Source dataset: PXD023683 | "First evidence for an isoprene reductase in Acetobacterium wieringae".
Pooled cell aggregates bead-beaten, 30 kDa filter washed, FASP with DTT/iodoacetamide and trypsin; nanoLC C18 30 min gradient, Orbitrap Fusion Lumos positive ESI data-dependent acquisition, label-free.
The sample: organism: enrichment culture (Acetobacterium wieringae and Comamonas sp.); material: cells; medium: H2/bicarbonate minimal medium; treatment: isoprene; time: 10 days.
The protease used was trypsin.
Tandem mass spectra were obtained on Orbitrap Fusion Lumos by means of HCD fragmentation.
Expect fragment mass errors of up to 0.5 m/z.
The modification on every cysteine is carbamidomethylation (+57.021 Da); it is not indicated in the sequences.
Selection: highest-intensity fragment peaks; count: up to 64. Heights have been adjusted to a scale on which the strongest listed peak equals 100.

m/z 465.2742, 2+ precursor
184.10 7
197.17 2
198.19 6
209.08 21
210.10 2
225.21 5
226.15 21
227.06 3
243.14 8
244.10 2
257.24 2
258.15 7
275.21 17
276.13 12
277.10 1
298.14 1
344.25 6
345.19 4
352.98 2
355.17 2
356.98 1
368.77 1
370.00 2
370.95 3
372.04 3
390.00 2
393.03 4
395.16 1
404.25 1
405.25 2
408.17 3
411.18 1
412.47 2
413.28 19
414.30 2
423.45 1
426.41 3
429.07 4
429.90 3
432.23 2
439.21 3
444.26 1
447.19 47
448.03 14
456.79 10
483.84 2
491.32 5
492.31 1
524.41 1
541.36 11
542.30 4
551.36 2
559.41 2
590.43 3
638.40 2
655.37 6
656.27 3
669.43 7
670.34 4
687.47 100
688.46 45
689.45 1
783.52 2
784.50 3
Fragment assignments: b2-18 at 225.21, b2-17 at 226.15, b2 at 243.14, y2-17 at 258.15, y2 at 275.21, y6(2+) at 344.25, b4 at 439.21, y4 at 491.32, y4 isotope at 492.31, y5 at 590.43, b6 at 655.37, b6 isotope at 656.27, y6-18 at 669.43, y6 at 687.47, y6 isotope at 688.46
Proposed peptide: NKPVTDKK - secure, 99%
Modifications: none
Chemical formula: C40H72N12O13
Share of listed intensity explained: 50%
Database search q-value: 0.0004
Neutral mass: 928.534 Da
Order not fixed by the main ion series: N1-K2, T5-D6